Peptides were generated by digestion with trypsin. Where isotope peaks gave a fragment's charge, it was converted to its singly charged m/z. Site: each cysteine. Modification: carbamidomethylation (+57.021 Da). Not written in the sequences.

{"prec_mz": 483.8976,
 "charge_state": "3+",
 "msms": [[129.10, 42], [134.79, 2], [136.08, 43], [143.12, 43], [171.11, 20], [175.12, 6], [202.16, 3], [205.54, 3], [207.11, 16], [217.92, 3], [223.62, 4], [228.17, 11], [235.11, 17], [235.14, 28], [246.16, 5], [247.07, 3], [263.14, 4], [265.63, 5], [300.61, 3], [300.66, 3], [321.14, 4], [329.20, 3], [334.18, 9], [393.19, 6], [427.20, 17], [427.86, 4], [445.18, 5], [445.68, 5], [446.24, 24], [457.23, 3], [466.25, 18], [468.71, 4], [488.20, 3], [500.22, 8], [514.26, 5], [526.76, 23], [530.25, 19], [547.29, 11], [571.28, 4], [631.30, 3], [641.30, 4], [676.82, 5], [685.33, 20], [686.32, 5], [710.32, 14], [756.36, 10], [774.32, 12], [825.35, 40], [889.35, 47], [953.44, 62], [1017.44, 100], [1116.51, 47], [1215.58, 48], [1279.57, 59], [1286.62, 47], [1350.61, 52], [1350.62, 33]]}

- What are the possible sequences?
  VAYVKDEDHM[Oxidation]AR
Confidence in the match: 0.99
Competing matches: none found

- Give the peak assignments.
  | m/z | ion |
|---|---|
| 136.08 | immonium Y |
| 143.12 | a2 |
| 171.11 | b2 |
| 175.12 | y1 |
| 207.11 | AY-CO internal |
| 228.17 | VK internal |
| 235.11 | AY internal |
| 235.14 | YV-CO internal |
| 246.16 | y2 |
| 263.14 | YV internal |
| 265.63 | y4^2 |
| 329.20 | y3-CH4SO |
| 334.18 | b3 |
| 393.19 | y3 |
| 427.20 | y10^3 |
| 445.18 | y7^2 |
| 466.25 | y4-CH4SO |
| 500.22 | y8-H2O^2 |
| 530.25 | y4 |
| 710.32 | y6-CH4SO |
| 774.32 | y6 |
| 825.35 | y7-CH4SO |
| 889.35 | y7 |
| 953.44 | y8-CH4SO |
| 1017.44 | y8 |
| 1116.51 | y9 |
| 1215.58 | y10-CH4SO |
| 1279.57 | y10 |
| 1286.62 | y11-CH4SO |
| 1350.61 | y11 |